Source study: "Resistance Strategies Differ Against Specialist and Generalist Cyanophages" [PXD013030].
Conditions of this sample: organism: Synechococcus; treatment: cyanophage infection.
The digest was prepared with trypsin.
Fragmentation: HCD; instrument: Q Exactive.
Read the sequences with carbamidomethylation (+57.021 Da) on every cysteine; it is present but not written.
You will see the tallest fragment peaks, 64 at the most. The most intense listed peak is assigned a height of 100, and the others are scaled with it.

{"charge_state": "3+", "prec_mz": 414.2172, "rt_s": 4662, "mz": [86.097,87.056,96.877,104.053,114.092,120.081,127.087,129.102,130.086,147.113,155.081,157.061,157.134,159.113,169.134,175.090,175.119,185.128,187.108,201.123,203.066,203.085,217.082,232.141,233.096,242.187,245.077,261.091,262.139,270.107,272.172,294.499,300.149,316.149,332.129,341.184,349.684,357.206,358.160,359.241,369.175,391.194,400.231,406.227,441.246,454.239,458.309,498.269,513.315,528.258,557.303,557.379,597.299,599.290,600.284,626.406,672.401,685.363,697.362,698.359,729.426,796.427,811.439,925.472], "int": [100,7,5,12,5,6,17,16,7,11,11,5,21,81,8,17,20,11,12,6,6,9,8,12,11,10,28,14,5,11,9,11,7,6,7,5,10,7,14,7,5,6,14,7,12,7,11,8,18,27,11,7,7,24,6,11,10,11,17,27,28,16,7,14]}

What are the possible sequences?
IAMEVAQHVDK (99%)

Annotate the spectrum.
86.097 -> L/I immonium, 157.134 -> a2, 697.362 -> y6, 129.102 -> y1-H2O, 796.427 -> y7, 925.472 -> y8, 104.053 -> M immonium, 147.113 -> y1, 185.128 -> b2, 498.269 -> y4, 454.239 -> y8-H2O(2+), 597.299 -> b6-H2O, 130.086 -> y1-NH3, 332.129 -> internal AME, 262.139 -> y2
Looks chimeric with: SVDEIVAHTDR/3 at m/z 414.54, with 175.119 -> y1, 187.108 -> b2, 391.194 -> y3, 599.290 -> y5, 698.359 -> y6, 811.439 -> y7